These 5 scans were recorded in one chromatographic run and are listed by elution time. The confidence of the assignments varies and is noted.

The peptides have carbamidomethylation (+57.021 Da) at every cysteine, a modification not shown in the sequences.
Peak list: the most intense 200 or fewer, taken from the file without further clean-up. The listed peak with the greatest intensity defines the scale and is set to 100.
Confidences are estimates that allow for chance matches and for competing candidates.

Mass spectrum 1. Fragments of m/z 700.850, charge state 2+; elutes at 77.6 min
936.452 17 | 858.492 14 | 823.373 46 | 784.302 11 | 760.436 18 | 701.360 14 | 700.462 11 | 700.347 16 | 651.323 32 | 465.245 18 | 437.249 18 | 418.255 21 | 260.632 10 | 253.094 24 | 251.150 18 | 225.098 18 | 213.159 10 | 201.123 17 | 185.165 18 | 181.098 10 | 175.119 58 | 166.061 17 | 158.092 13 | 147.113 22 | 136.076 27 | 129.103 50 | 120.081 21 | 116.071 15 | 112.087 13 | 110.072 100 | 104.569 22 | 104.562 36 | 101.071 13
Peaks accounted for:
110.072 → H immonium
112.087 → R-NH3 immonium
136.076 → Y immonium
158.092 → y1-NH3+
175.119 → y1+
185.165 → a2+
213.159 → b2+
225.098 → internal DH-CO
251.150 → internal HL
253.094 → internal DH
437.249 → a4+
465.245 → b4+
651.323 → y7+
823.373 → y9+
936.452 → y10+
Candidate peptides:
  IVDHLGDGGAYGAR - highly likely
Cleavages seen: 5 of 13; Source protein: MobA-like NTP transferase domain protein (L490_3926, A0ABR4RBV1); Measured neutral mass: 1399.685 Da

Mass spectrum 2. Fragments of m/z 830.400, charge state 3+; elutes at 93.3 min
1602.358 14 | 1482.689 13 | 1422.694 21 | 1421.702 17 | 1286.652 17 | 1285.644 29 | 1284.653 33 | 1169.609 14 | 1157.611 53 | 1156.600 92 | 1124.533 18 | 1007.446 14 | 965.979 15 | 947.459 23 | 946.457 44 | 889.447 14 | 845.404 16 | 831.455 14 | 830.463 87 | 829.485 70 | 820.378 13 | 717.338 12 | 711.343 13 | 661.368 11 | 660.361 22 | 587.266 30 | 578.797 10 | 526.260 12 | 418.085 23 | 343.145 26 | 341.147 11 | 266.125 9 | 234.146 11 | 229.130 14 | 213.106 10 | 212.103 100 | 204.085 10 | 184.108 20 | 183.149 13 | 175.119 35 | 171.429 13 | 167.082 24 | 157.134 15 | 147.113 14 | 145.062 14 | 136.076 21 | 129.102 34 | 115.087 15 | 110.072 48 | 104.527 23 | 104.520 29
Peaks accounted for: no ion series assigned
Candidate peptides: no peptide assigned
Measured neutral mass: 2488.178 Da

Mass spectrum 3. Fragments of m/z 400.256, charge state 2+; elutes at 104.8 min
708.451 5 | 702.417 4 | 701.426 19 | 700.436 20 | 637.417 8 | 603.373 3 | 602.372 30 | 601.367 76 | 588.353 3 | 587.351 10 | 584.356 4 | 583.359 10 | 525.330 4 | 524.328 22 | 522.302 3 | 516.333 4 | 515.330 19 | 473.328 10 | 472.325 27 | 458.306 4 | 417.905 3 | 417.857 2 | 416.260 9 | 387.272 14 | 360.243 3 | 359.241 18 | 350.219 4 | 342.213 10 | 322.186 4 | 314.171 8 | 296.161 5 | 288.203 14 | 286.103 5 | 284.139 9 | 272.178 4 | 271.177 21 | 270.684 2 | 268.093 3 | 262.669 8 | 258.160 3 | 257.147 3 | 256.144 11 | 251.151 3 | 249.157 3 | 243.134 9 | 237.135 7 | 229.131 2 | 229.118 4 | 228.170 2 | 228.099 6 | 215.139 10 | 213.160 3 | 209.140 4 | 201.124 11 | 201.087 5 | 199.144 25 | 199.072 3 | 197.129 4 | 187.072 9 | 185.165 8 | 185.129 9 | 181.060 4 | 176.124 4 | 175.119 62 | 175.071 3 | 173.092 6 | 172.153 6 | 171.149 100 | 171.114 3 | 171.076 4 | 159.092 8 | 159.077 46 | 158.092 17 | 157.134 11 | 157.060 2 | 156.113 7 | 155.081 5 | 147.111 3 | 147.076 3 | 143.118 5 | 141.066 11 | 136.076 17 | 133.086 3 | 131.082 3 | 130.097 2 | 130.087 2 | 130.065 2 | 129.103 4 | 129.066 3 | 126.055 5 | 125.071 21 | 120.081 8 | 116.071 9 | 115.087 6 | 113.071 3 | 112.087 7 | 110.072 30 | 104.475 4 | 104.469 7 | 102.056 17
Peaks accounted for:
102.056 → E immonium
112.087 → R-NH3 immonium
157.134 → internal LA-CO
158.092 → y1-NH3+
171.149 → a2+
172.153 → a2+ 13C
175.119 → y1+
176.124 → y1+ 13C
185.129 → internal LA
199.144 → b2+
201.124 → internal VE-CO
215.139 → internal EL-CO
229.118 → internal VE
243.134 → internal EL
271.177 → y2-NH3+
272.178 → y2-NH3+ 13C
288.203 → y2+
296.161 → internal ELA-H2O
314.171 → internal ELA
342.213 → y3-NH3+
359.241 → y3+
360.243 → y3+ 13C
472.325 → y4+
473.328 → y4+ 13C
583.359 → y5-H2O+
601.367 → y5+
602.372 → y5+ 13C
603.373 → y5+ 13C2
700.436 → y6+
Candidate peptides:
  VVELALR - highly likely
Cleavages seen: 6 of 6; Source protein: oligopeptidase A (L490_2331, A0ABR4RG06); Measured neutral mass: 798.497 Da

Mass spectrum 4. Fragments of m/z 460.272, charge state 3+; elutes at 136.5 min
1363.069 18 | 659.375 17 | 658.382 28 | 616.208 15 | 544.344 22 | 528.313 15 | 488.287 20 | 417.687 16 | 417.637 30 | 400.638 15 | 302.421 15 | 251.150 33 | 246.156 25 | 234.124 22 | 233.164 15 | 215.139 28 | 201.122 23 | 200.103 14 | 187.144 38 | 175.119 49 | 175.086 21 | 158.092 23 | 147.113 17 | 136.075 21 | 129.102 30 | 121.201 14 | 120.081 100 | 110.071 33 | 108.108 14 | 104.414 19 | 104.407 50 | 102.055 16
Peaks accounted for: no ion series assigned
Candidate peptides: no peptide assigned
Measured neutral mass: 1377.794 Da

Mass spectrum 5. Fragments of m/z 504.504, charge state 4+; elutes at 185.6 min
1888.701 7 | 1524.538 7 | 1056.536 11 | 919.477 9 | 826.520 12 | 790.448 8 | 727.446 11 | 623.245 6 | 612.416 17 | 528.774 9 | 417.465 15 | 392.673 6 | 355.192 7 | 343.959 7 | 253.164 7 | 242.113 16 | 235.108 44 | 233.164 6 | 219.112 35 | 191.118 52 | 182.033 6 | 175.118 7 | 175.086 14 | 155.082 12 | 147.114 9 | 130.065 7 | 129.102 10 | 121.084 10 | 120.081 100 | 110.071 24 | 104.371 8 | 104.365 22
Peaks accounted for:
110.071 → H immonium
120.081 → F immonium
121.084 → F immonium 13C
175.118 → y1+
235.108 → a2+
528.774 → y9++
790.448 → y7+
919.477 → y8+
1056.536 → y9+
Candidate peptides:
  DFLDFIAHHETDLTGKR - more likely than not
Measured neutral mass: 2013.987 Da

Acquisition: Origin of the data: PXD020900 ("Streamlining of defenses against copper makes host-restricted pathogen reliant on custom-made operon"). Sample organism: Bordetella bronchiseptica. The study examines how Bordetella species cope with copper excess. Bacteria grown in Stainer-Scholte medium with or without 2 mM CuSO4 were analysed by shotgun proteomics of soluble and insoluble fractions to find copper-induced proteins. Sample conditions: material: cells; medium: Stainer-Scholte medium. Digest: trypsin. The instrument in this experiment was Q Exactive.